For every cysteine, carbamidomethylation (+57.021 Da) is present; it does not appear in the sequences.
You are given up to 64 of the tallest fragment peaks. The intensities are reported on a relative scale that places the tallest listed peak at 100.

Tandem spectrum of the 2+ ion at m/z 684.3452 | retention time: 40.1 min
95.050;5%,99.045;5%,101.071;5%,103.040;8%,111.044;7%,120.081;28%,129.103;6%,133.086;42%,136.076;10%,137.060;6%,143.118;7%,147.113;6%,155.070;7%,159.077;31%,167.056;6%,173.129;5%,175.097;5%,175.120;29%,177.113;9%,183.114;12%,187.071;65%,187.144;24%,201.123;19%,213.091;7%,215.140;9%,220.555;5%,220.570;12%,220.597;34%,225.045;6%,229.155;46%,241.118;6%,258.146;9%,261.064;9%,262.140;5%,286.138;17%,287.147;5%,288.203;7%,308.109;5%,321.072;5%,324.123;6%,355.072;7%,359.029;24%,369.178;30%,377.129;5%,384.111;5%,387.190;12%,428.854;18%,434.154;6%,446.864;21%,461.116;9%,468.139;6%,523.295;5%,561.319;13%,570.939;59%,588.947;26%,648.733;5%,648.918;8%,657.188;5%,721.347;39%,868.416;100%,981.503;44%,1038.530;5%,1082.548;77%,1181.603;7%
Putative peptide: DAVTLFCCLLR, probability 0.99
Modifications: only the fixed ones
Formula: C59H98N16O17S2
Calculated mass: 1366.6737 Da
Intensity explained: 55%
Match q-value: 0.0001
Protein match: DNA-directed RNA polymerase II subunit RPB1 (RPO21, P04050)
Protein's organism: Saccharomyces cerevisiae
Precursor neutral mass: 1366.676 Da
Order taken from the database: D1-A2, C8-L9
Assigned peaks:
imm F: 120.08
a2: 159.08
internal VT-CO: 173.13
y1: 175.12
internal VT-H2O: 183.11
b2: 187.07
internal TL-CO: 187.14
internal VT: 201.12
internal TL: 215.14
a3: 258.15
b3: 286.14
y2: 288.20
b4-H2O: 369.18
b4: 387.19
internal CCL: 434.15
internal FCC: 468.14
y4: 561.32
y5: 721.35
y6: 868.42
y7: 981.50
y8: 1082.55
y9: 1181.60

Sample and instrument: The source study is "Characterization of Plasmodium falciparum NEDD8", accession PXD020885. Material from Saccharomyces cerevisiae was analysed. Sample details: strain: BY4741; material: anti-HA immunoprecipitate of cell lysate; genotype: rub1 deletion expressing HA-tagged yeast Rub1; treatment: anti-HA immunoprecipitation; medium: YPD; extract: in-gel tryptic digest. The proteins were cleaved with trypsin. The measurements used Q Exactive HF as the mass spectrometer and HCD for fragmentation.